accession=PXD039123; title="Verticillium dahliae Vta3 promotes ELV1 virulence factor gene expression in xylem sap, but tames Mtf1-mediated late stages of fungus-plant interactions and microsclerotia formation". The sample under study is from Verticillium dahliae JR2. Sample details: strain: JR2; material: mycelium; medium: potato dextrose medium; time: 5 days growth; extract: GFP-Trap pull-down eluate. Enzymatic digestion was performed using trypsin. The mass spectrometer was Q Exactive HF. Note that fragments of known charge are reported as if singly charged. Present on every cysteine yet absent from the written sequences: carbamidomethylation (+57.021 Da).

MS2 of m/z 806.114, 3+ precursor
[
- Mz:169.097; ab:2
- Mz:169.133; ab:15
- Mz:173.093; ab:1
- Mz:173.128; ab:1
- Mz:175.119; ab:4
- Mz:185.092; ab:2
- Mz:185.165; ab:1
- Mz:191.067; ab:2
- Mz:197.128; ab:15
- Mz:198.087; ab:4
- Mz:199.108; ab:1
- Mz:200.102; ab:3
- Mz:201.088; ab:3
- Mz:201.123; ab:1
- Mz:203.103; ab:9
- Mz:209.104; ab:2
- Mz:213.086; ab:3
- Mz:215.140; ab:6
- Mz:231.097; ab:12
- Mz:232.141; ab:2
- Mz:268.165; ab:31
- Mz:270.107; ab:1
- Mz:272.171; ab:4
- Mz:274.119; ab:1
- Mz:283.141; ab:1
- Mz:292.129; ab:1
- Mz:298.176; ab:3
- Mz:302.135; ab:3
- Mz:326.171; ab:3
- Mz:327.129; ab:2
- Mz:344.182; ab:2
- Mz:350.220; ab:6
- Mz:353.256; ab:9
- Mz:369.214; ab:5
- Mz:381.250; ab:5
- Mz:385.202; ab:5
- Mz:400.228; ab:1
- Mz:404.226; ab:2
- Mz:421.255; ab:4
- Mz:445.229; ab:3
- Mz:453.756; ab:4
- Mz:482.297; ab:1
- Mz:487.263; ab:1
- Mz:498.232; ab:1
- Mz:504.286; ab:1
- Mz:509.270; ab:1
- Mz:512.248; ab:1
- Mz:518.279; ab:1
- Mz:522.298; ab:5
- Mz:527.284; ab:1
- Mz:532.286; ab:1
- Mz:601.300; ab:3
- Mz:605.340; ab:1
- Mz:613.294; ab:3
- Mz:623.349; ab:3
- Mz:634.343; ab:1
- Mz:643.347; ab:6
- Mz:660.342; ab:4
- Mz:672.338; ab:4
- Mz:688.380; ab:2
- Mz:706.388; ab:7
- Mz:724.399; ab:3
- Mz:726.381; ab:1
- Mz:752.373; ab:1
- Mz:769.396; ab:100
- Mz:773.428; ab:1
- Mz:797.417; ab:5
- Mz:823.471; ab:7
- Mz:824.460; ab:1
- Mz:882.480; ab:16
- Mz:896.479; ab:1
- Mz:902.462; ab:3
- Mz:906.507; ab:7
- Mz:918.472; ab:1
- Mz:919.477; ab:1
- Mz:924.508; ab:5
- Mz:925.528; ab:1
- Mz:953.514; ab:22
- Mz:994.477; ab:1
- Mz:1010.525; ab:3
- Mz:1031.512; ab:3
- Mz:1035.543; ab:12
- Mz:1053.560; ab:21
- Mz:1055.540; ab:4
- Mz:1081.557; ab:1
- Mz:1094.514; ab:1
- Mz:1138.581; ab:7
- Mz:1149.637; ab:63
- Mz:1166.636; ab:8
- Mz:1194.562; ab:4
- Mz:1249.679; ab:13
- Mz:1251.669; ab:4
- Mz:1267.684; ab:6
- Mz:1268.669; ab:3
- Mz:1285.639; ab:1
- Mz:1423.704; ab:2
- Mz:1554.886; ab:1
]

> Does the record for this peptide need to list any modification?
No.

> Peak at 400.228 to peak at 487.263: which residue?
The gap is 87.035, which matches serine (S), residue mass 87.032.

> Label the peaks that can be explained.
| m/z | ion |
|---|---|
| 169.097 | int. PA |
| 169.133 | int. PV-CO |
| 173.093 | int. AT |
| 173.128 | int. TV-CO |
| 175.119 | y1 |
| 185.092 | int. TT-H2O |
| 185.165 | a2 |
| 197.128 | int. PV |
| 199.108 | int. TP |
| 201.123 | int. TV |
| 203.103 | int. TT |
| 209.104 | int. HA |
| 213.086 | int. TE-H2O |
| 215.140 | int. IT |
| 231.097 | int. TE |
| 268.165 | int. PVA |
| 272.171 | y2 |
| 283.141 | int. PAN |
| 298.176 | int. TPV |
| 326.171 | int. TEI-H2O |
| 344.182 | int. TEI |
| 350.220 | b3 |
| 369.214 | int. TPVA |
| 381.250 | int. PVAI |
| 385.202 | y8++ |
| 400.228 | y4 |
| 421.255 | b4 |
| 445.229 | int. TEIT |
| 453.756 | b9-H2O++ |
| 487.263 | y5 |
| 498.232 | int. PANSGA |
| 504.286 | b5-H2O |
| 518.279 | b10-H2O++ |
| 522.298 | b5 |
| 527.284 | b10++ |
| 601.300 | y6 |
| 605.340 | b6-H2O |
| 623.349 | b6 |
| 634.343 | b12++ |
| 672.338 | y7 |
| 706.388 | b7-H2O |
| 724.399 | b7 |
| 752.373 | y8-NH3 |
| 769.396 | y8 |
| 823.471 | b8 |
| 824.460 | b16++ |
| 882.480 | y9 |
| 906.507 | b9-H2O |
| 924.508 | b9 |
| 953.514 | y10 |
| 1035.543 | b10-H2O |
| 1053.560 | b10 |
| 1149.637 | y12 |
| 1166.636 | b11 |
| 1249.679 | b12-H2O |
| 1267.684 | b12 |

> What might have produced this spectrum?
IVHATTTVTEITPVAIPANSGAPR [confident, 99%]

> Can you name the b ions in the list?
b3, b4, b5, b6, b7, b8, b9, b10, b11, b12 and b16.

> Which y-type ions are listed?
y1, y2, y4, y5, y6, y7, y8, y9, y10 and y12.

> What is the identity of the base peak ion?
mz=769.396; ion=y8; description=the last 8 residues (PANSGAPR), charge 1+